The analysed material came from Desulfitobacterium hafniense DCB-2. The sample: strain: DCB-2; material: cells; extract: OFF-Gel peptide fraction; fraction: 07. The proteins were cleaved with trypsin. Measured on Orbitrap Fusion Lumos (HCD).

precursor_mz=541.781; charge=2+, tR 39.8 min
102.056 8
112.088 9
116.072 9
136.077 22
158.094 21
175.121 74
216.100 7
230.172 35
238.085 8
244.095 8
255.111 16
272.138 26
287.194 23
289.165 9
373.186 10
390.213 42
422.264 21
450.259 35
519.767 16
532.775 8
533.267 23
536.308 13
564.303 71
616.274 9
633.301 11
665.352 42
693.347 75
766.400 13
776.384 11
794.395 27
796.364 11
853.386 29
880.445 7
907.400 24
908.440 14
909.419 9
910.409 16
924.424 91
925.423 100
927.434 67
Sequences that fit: {"(tmt)-GYNETNR": 0.99}
Mods: a TMT 6/10/11-plex tag on the N-terminus
Share of listed intensity explained: 64%
Bonds covered: 6 of 6
Protein match: Methyltransferase type 12 (Dhaf_4464, B8FVR5)
Explained peaks: y(1) at 175.121, y(2) at 289.165, y(3) at 390.213, y(5) at 633.301, y(6) at 796.364, b(1) at 287.194, b(2) at 450.259, b(3) at 564.303, b(4) at 693.347, b(5) at 794.395, b(6) at 908.440, y(1)-NH3 at 158.094, y(2)-NH3 at 272.138, y(3)-NH3 at 373.186, y(5)-NH3 at 616.274, b(5)-H2O at 776.384, a(2) at 422.264, a(3) at 536.308, a(4) at 665.352, a(5) at 766.400, a(6) at 880.445, precursor-H2O(2+) at 532.775, precursor-NH3(2+) at 533.267, int(TN) at 216.100, int(NE) at 244.095, E immonium at 102.056, R-NH3 immonium at 112.088, Y immonium at 136.077, intact tag at 230.172